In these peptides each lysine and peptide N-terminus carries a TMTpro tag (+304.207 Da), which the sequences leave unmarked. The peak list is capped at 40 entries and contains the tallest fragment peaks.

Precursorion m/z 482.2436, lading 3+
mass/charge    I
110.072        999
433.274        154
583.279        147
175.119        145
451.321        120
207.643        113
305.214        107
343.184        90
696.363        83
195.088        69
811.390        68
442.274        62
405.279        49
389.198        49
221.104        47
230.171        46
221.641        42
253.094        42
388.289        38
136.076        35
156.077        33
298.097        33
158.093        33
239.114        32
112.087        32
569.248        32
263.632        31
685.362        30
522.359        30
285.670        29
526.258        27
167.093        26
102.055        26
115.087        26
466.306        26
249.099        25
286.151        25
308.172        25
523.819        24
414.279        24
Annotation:
y1+ +R 175.119
b1+ +Q 433.274
b2++ +H 285.670
b3+ +D 685.362
b3++ 343.184
y1-NH3+ 158.093
y3-CH4SO+ 389.198
y4-CH4SO+ 526.258
y5-CH4SO+ 583.279
y6-CH4SO+ 696.363
y7-CH4SO+ 811.390
a1+ 405.279
int(GH-CO) 167.093
int(GH) 195.088
int(HD) 253.094
int(LGH) 308.172
Imm-H 110.072
Imm-R-NH3 112.087
tag ion 305.214
Peptide: QHDLGHM[Oxidation]MR
Reliability: uncertain, 50%
Other contenders: QHDLGHMM[Oxidation]R (uncertain, 40%)
The peaks do not settle the modification site.
Source protein: Fibronectin (Fn1, P11276) | Residues: 487-495 | Taxon: Mus musculus | Neutral mass: 1443.709 Da

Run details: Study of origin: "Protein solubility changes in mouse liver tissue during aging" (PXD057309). The origin of the sample is Mus musculus. The digestion used trypsin. Tandem mass spectra were obtained on Orbitrap Exploris 480 by means of HCD fragmentation.